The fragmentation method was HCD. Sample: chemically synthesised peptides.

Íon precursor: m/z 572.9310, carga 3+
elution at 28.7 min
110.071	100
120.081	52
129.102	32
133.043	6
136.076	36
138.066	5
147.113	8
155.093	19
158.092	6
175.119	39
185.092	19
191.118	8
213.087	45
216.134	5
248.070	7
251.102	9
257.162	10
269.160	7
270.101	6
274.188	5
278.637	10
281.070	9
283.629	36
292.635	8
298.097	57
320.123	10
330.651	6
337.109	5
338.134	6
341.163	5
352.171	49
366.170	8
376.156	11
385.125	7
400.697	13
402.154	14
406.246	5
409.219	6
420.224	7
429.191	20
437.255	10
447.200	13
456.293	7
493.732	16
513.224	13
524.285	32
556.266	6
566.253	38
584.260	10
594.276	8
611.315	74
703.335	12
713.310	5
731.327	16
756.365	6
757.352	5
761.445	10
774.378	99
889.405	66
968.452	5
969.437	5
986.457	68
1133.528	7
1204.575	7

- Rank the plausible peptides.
  HC[Carbamidomethyl]SKAFPDYSSYVR
Estimated probability: 0.99

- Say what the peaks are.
  175.119,y1
274.188,y2
437.255,y3
524.285,y4
611.315,y5
774.378,y6
889.405,y7
986.457,y8
493.732,y8++
1133.528,y9
298.097,b2
385.125,b3
513.224,b4
584.260,b5
292.635,b5++
731.327,b6
366.170,b6++
158.092,y1-NH3
257.162,y2-NH3
420.224,y3-NH3
756.365,y6-H2O
757.352,y6-NH3
968.452,y8-H2O
969.437,y8-NH3
594.276,y10-NH3++
566.253,b5-H2O
283.629,b5-H2O++
270.101,a2
556.266,a5
703.335,a6
185.092,int(PD-CO)
213.087,int(PD)
216.134,int(SK)
248.070,int(C[Carbamidomethyl]S)
251.102,int(YS)
320.123,int(YSS-H2O)
338.134,int(YSS)
447.200,int(C[Carbamidomethyl]SKA)
110.071,Imm-H
120.081,Imm-F
133.043,Imm-C(cam)
136.076,Imm-Y